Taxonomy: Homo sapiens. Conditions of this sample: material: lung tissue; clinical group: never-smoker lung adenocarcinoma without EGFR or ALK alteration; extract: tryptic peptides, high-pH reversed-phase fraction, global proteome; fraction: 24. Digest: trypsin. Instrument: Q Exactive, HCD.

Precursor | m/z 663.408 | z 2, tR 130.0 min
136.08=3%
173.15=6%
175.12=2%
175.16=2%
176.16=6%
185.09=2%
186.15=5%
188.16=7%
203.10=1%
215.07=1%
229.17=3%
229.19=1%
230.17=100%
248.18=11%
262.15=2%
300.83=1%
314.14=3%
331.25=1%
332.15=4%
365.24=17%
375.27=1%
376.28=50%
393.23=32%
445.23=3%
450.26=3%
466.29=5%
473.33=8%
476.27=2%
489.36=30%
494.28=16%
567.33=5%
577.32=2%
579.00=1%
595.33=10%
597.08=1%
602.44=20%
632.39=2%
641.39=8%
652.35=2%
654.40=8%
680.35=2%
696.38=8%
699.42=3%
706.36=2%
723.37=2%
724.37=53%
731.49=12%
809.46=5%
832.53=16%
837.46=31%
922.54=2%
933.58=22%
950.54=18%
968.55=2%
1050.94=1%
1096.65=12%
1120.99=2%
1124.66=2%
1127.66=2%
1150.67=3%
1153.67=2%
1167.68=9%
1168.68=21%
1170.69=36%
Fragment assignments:
136.08,imm. Y
185.09,int(TT-H2O)
203.10,int(TT)
230.17,whole tag
314.14,int(TTE-H2O)
332.15,int(TTE)
365.24,a1
376.28,y1
393.23,b1
445.23,int(TTEI)
466.29,a2
476.27,b2-H2O
489.36,y2
494.28,b2
567.33,a3
577.32,b3-H2O
595.33,b3
602.44,y3
654.40,parent-H2O 2+
696.38,a4
706.36,b4-H2O
724.37,b4
731.49,y4
809.46,a5
832.53,y5
837.46,b5
933.58,y6
950.54,b6
Peptide: [TMT6plex]-YTTEIIK[TMT6plex], 0.99
Calculated mass: 1324.8008 Da
Cleavages seen: 6 of 6
Protein match: Complement C1r subcomponent (C1R, P00736)
Measured neutral mass: 1324.801 Da
Residues whose order the peaks leave open: none